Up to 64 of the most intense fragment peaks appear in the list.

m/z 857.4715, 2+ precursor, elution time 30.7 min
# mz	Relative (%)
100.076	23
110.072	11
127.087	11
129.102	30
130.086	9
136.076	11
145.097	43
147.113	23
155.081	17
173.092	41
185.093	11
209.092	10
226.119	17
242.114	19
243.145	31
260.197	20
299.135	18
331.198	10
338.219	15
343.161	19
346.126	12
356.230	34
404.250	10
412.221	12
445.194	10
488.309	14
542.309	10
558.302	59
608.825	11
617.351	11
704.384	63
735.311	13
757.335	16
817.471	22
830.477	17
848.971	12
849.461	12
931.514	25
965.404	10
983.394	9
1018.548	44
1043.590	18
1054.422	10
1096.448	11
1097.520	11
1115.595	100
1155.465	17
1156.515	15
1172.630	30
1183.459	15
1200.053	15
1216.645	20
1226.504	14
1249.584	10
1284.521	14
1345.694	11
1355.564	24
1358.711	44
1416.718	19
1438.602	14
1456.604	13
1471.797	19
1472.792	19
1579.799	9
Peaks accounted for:
| m/z | ion |
|---|---|
| 129.10 | y1-H2O |
| 130.09 | y1-NH3 |
| 147.11 | y1 |
| 226.12 | b2-NH3 |
| 243.15 | b2 |
| 260.20 | y2 |
| 338.22 | b3-H2O |
| 343.16 | ENV internal |
| 356.23 | b3 |
| 404.25 | y4 |
| 542.31 | b4 |
| 830.48 | y8 |
| 1043.59 | y10 |
| 1172.63 | y11 |
| 1358.71 | y12 |
| 1471.80 | y13 |
| 1472.79 | y13 13C |
Leading candidate: NKLWENVNALQSGLK
P(correct): 99%
Modifications: none
Elemental formula: C76H124N22O23
Precursor mass error: +4.4 ppm
Bonds covered: 8 of 14
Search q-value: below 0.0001
Protein's organism: Cellulophaga lytica
Neutral mass: 1712.928 Da
Residues whose order the peaks leave open: N1-K2, N6-V7, N8-Q11, S12-G13
Another precursor seems to contribute: ATSTMEFSHYAETPSNISEEVIK [z=3] - b2 173.09, y4 488.31, y5 617.35, y6 704.38, y7 817.47, y8 931.51, y9 1018.55, y10 1115.60, y11 1216.65, y12 1345.69, b12 1355.56, y13 1416.72, b13 1456.60

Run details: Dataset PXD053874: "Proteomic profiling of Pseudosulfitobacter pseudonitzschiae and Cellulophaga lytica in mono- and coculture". The study covers Cellulophaga lytica and Pseudosulfitobacter pseudonitzschiae. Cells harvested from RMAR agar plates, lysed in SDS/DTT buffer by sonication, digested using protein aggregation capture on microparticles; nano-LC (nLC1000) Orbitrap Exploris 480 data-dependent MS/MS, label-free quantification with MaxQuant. The protease here was trypsin. Fragment spectra were generated by HCD and measured on Orbitrap Exploris 480.